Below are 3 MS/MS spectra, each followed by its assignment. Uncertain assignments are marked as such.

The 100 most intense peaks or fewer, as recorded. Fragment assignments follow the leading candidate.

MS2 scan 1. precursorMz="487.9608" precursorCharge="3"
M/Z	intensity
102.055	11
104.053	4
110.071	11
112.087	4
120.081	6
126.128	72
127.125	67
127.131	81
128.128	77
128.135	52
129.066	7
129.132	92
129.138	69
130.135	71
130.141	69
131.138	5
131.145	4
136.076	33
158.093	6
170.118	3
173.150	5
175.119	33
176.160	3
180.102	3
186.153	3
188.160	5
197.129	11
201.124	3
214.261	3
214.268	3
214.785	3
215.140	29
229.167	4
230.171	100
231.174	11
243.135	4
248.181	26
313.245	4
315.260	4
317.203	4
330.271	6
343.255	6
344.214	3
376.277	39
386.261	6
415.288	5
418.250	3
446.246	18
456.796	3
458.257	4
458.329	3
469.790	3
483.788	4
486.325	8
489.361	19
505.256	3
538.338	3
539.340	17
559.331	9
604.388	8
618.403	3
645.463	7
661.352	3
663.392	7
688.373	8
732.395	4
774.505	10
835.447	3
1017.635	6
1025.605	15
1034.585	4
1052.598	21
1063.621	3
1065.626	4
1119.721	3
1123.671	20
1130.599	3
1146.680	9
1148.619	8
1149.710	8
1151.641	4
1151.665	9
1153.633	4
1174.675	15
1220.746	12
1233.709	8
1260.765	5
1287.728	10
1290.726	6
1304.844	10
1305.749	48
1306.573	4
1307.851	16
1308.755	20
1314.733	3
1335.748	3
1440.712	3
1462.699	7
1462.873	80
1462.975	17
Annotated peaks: immonium E 102.06; immonium R-NH3 112.09; reporter 126.13; reporter 127.13; reporter 127.13; reporter 128.13; reporter 128.14; reporter 129.13; reporter 129.14; reporter 130.14; reporter 130.14; reporter 131.14; reporter 131.15; y1-NH3 158.09; y1 175.12; whole tag 230.17; whole tag isotope 231.17; b1 317.20; a2 418.25; b2 446.25; b3 559.33; y3 645.46; b4 688.37; y4 774.51; a6 1146.68; b6 1174.68
Proposed peptide: [+229.1629]-SELEEK[+229.1629]LR
Probability correct: 0.60
Could also be: [+229.1629]-SELEEK[+229.1629]IR, 0.25

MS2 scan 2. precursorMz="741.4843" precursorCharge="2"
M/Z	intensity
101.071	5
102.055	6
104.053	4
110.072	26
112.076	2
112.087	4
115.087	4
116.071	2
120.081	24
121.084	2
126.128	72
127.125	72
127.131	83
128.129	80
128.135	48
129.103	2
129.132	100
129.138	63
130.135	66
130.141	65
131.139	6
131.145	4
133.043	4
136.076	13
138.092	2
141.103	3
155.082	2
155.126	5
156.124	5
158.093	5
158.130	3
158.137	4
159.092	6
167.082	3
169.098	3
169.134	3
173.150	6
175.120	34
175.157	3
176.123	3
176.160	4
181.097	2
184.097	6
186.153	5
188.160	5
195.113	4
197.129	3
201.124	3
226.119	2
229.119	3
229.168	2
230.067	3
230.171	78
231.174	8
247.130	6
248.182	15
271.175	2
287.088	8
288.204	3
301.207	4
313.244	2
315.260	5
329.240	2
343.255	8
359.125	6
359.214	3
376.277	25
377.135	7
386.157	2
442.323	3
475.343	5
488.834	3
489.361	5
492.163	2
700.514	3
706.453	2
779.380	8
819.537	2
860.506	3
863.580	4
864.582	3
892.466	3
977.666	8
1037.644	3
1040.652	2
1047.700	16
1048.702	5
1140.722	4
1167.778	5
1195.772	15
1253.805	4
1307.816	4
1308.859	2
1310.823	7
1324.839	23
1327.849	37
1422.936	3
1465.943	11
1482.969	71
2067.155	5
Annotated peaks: immonium R-NH3 112.09; immonium F 120.08; immonium F isotope 121.08; reporter 126.13; reporter 127.13; reporter 127.13; reporter 128.13; reporter 128.14; reporter 129.13; reporter 129.14; reporter 130.14; reporter 130.14; reporter 131.14; reporter 131.15; immonium Y 136.08; y1-NH3 158.09; y1 175.12; y1 isotope 176.12; whole tag 230.17; whole tag isotope 231.17; y2-NH3 271.18; y2 288.20; a1 315.26; b1 343.26; b4++ 488.83; b2 700.51; b3 863.58; b3 isotope 864.58; b5 1047.70; b5 isotope 1048.70
Proposed peptide: [+229.1629]-LK[+229.1629]YLAFLR
Probability correct: 0.98
Could also be: n/a
Precursor error: +0.3 ppm | Backbone bonds with an ion: 7 of 7

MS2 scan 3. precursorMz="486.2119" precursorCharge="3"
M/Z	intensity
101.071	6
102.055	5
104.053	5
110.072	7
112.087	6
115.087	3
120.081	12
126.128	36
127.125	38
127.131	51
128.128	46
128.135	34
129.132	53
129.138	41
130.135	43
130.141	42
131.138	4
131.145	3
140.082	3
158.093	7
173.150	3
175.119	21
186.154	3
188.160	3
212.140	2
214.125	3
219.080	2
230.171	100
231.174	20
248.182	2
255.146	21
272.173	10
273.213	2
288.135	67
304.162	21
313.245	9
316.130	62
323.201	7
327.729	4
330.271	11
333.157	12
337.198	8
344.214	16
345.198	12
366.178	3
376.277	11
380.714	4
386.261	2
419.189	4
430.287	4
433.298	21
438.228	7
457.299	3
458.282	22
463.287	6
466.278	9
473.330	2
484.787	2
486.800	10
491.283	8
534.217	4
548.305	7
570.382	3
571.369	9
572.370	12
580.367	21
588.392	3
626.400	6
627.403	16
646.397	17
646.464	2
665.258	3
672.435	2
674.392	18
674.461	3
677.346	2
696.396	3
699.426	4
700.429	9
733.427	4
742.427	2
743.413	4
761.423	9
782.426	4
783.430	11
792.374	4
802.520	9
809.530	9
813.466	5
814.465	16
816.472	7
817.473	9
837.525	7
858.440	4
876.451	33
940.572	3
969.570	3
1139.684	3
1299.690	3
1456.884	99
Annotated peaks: immonium E 102.06; immonium M 104.05; immonium R-NH3 112.09; immonium F 120.08; reporter 126.13; reporter 127.13; reporter 127.13; reporter 128.13; reporter 128.14; reporter 129.13; reporter 129.14; reporter 130.14; reporter 130.14; reporter 131.14; reporter 131.15; y1-NH3 158.09; y1 175.12; whole tag 230.17; whole tag isotope 231.17; y2 304.16; b1 344.21; y3 419.19; a2 463.29; b2 491.28; y4 534.22; b3 548.31; y5 665.26; b4 677.35; b5 792.37
Proposed peptide: [+229.1629]-NFGEDMDDER
Probability correct: 0.90
Could also be: n/a
Precursor error: -0.0 ppm | Backbone bonds with an ion: 9 of 9

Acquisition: organism=Homo sapiens. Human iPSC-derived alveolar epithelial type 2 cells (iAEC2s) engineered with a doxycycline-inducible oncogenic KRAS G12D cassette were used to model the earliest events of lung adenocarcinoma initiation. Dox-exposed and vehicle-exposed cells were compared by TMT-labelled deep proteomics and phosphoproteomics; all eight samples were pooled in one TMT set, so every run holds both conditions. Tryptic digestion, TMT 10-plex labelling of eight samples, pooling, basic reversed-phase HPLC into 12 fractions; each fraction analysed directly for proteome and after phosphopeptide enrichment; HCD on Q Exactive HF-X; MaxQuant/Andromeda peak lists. The sample was digested using trypsin. What were the spectra measured on? Q Exactive HF-X. Fragments with a clear isotope pattern were recalculated as singly charged ions.